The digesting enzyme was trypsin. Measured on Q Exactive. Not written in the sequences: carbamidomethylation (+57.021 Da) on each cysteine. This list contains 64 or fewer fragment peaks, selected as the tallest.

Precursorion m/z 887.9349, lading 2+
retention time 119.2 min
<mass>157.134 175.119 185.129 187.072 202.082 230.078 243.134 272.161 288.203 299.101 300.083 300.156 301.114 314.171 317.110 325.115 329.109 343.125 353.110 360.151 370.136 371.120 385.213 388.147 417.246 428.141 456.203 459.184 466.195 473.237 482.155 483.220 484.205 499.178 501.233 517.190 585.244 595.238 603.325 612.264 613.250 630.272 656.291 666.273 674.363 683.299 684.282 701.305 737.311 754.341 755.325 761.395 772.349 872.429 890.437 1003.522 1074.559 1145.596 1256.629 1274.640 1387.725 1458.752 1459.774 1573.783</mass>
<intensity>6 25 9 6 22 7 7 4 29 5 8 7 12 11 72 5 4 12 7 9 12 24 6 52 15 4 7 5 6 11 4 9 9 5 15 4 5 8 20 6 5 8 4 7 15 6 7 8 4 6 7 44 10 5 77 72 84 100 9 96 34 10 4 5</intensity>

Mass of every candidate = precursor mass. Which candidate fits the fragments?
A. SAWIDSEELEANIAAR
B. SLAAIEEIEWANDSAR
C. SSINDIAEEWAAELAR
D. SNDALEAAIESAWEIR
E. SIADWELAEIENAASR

D, sequence SNDALEAAIESAWEIR.

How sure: 99%
Assigned peaks: 1145.596 is y10, 1274.640 is y11, 1074.559 is y9, 890.437 is y7, 317.110 is b3, 1003.522 is y8, 388.147 is b4, 761.395 is y6, 1387.725 is y12, 288.203 is y2, 175.119 is y1, 371.120 is b4-NH3, 202.082 is b2, 603.325 is y4, 501.233 is b5, 417.246 is y3, 674.363 is y5, 370.136 is b4-H2O, 301.114 is internal NDA, 314.171 is internal ALE, 473.237 is a5, 772.349 is b8, 1458.752 is y13, 483.220 is b5-H2O, 185.129 is internal AL, 484.205 is b5-NH3, 1256.629 is y11-H2O, 360.151 is a4, 300.083 is b3-NH3, 701.305 is b7, 630.272 is b6, 755.325 is b8-NH3, 230.078 is internal ND, 300.156 is internal DAL, 243.134 is internal LE, 684.282 is b7-NH3, 612.264 is b6-H2O, 187.072 is internal DA, 683.299 is b7-H2O, 754.341 is b8-H2O, 157.134 is internal AL-CO, 299.101 is b3-H2O, 1573.783 is y14, 872.429 is y7-H2O, 613.250 is b6-NH3